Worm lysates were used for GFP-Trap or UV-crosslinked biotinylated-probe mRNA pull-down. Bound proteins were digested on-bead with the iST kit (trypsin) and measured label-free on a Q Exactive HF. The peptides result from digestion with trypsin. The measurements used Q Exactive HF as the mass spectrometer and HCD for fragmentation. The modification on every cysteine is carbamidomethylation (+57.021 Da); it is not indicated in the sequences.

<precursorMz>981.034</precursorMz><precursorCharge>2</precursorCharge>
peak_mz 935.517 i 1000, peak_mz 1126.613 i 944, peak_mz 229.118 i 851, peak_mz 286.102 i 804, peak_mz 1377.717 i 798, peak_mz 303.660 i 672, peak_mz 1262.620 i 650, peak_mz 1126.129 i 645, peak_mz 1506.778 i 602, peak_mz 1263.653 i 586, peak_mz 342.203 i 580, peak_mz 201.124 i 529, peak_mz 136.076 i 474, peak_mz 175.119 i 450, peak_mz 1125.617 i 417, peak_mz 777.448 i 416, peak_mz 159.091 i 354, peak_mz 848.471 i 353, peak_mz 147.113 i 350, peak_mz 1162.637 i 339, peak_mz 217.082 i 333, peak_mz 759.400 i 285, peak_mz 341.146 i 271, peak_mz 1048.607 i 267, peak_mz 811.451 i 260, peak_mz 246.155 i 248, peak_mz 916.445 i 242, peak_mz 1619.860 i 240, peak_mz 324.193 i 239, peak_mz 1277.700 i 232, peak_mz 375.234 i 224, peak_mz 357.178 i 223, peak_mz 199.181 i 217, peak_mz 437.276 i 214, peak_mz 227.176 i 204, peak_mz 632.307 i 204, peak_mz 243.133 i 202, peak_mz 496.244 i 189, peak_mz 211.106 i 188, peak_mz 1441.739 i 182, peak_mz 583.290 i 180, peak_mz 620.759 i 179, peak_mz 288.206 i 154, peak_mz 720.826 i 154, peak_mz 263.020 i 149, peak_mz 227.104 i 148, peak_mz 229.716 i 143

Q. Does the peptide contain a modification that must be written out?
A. No.

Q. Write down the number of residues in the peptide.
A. Its length is 18 residues.

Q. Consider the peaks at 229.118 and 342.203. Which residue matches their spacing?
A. The gap amounts to 113.085; the matching residue is leucine or isoleucine (L/I) at residue mass 113.084.

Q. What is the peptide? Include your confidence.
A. EVLLENTNLSATTSLSLR (99%)

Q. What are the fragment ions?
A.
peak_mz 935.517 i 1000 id y9, peak_mz 1126.613 i 944 id n/a, peak_mz 229.118 i 851 id b2, peak_mz 286.102 i 804 id n/a, peak_mz 1377.717 i 798 id y13, peak_mz 303.660 i 672 id n/a, peak_mz 1262.620 i 650 id n/a, peak_mz 1126.129 i 645 id n/a, peak_mz 1506.778 i 602 id y14, peak_mz 1263.653 i 586 id n/a, peak_mz 342.203 i 580 id b3, peak_mz 201.124 i 529 id a2, peak_mz 136.076 i 474 id n/a, peak_mz 175.119 i 450 id y1, peak_mz 1125.617 i 417 id n/a, peak_mz 777.448 i 416 id y7, peak_mz 159.091 i 354 id n/a, peak_mz 848.471 i 353 id n/a, peak_mz 147.113 i 350 id n/a, peak_mz 1162.637 i 339 id y11, peak_mz 217.082 i 333 id n/a, peak_mz 759.400 i 285 id n/a, peak_mz 341.146 i 271 id n/a, peak_mz 1048.607 i 267 id y10, peak_mz 811.451 i 260 id n/a, peak_mz 246.155 i 248 id n/a, peak_mz 916.445 i 242 id n/a, peak_mz 1619.860 i 240 id y15, peak_mz 324.193 i 239 id b3-H2O, peak_mz 1277.700 i 232 id n/a, peak_mz 375.234 i 224 id y3, peak_mz 357.178 i 223 id int(LEN), peak_mz 199.181 i 217 id int(LL-CO), peak_mz 437.276 i 214 id b4-H2O, peak_mz 227.176 i 204 id int(LL), peak_mz 632.307 i 204 id n/a, peak_mz 243.133 i 202 id int(LE), peak_mz 496.244 i 189 id n/a, peak_mz 211.106 i 188 id b2-H2O, peak_mz 1441.739 i 182 id n/a, peak_mz 583.290 i 180 id n/a, peak_mz 620.759 i 179 id n/a, peak_mz 288.206 i 154 id y2, peak_mz 720.826 i 154 id n/a, peak_mz 263.020 i 149 id n/a, peak_mz 227.104 i 148 id n/a, peak_mz 229.716 i 143 id n/a

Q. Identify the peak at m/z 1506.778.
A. The annotation at m/z 1506.778 is y14, which stands for the last 14 residues (ENTNLSATTSLSLR), charge 1+.

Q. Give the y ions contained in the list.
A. y1, y2, y3, y7, y9, y10, y11, y13, y14 and y15.

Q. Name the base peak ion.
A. The identity of the m/z 935.517 peak is y9: the last 9 residues (SATTSLSLR), charge 1+.

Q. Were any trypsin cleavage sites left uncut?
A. No missed cleavages.